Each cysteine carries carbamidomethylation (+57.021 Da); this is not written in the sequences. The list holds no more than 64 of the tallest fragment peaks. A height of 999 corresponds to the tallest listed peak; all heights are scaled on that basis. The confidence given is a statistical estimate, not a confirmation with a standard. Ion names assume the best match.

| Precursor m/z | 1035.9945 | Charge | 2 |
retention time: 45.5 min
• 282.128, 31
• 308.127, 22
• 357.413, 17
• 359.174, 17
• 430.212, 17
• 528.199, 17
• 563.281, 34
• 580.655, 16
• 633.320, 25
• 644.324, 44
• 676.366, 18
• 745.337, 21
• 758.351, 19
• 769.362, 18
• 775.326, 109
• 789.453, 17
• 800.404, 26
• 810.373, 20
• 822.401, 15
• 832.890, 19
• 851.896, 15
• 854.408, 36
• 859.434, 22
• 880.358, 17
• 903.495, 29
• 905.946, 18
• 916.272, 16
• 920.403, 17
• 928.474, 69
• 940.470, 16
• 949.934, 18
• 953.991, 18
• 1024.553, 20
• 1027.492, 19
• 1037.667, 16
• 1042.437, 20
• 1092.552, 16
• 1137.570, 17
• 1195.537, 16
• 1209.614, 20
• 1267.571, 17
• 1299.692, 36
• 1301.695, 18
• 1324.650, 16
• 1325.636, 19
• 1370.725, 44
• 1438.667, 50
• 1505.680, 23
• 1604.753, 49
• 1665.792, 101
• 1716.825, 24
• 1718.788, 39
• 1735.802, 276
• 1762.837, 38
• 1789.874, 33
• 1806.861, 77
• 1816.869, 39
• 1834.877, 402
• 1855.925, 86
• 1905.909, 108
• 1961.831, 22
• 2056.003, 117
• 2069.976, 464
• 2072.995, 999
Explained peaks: 633.320 -> y6; 359.174 -> b3 +MVQ; 430.212 -> b4 +A; 1137.570 -> b10; 1438.667 -> b13 +ADD; 832.890 -> b15^2 +PE; 1735.802 -> b16 +A; 1834.877 -> b17 +V; 1905.909 -> b18 +A; 1267.571 -> y12-17; 1718.788 -> b16-17; 1816.869 -> b17-18; 1027.492 -> parent-17^2
Rank 1: MVQAPIFHVNADDPEAVAF, probability 85% or anything else, probability 15%
Mass error: -6.6 ppm; Cleavages seen: 8 of 18; Organism: Escherichia coli; Measured neutral mass: 2069.974 Da; Termini: one end was not made by the enzyme

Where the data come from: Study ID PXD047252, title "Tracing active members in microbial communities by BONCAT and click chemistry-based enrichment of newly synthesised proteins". The study's record names Saccharomyces cerevisiae and Escherichia coli str. K-12 substr. W3110. Recorded for this sample: extract: newly synthesised protein eluate (amino acid-blocked streptavidin beads). For digestion, trypsin was used. The mass spectrometer was Bruker Daltonics timsTOF series.